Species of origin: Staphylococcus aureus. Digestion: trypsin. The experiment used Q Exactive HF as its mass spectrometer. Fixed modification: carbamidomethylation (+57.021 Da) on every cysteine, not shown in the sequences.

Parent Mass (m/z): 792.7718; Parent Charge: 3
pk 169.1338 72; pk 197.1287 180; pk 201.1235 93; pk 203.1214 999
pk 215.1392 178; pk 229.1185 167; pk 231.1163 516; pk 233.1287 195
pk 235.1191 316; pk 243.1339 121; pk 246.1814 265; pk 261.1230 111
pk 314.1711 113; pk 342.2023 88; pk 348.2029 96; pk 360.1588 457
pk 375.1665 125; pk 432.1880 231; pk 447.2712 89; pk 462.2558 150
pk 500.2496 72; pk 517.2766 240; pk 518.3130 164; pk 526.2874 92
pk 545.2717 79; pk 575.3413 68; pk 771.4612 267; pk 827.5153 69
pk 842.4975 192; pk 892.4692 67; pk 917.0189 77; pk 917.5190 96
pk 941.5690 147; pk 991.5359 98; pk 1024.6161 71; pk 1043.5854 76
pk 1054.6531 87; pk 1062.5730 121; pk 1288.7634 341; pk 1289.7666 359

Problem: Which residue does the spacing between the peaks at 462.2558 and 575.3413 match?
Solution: The gap comes to 113.0855. The residue that fits is leucine or isoleucine (L/I), residue mass 113.0841.

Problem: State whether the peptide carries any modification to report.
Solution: No modification to report.

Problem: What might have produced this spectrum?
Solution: MVELAPYNGLPHLVAPVITDVK
Confidence: 99%

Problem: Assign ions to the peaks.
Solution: int(PV-CO) (169.13) | int(PV) (197.13) | int(VE-CO) (201.12) | a2+ (203.12) | int(IT) (215.14) | int(VE) (229.12) | b2+ (231.12) | int(PY-CO) (233.13) | int(PH) (235.12) | int(EL) (243.13) | y2+ (246.18) | int(PY) (261.12) | int(ELA) (314.17) | int(VEL) (342.20) | int(LPH) (348.20) | b3+ (360.16) | int(PYN) (375.17) | int(PYNG) (432.19) | int(PHLV) (447.27) | y4+ (462.26) | int(PHLVA) (518.31) | int(PVITD) (526.29) | int(PYNGL) (545.27) | y5+ (575.34) | y7+ (771.46) | y8+ (842.50) | y17++ (917.02) | y17++ isotope (917.52) | y9+ (941.57) | y10+ (1054.65) | y12+ (1288.76) | y12+ isotope (1289.77)

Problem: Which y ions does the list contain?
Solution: y2, y4, y5, y7, y8, y9, y10, y12 and y17.

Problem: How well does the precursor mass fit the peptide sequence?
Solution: Since the calculated m/z is 792.7714, the error works out to +0.5 ppm.

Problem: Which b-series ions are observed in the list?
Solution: b2 and b3.

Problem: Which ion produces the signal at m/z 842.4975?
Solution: mz=842.4975; ion=y8+; description=the last 8 residues (APVITDVK), charge 1+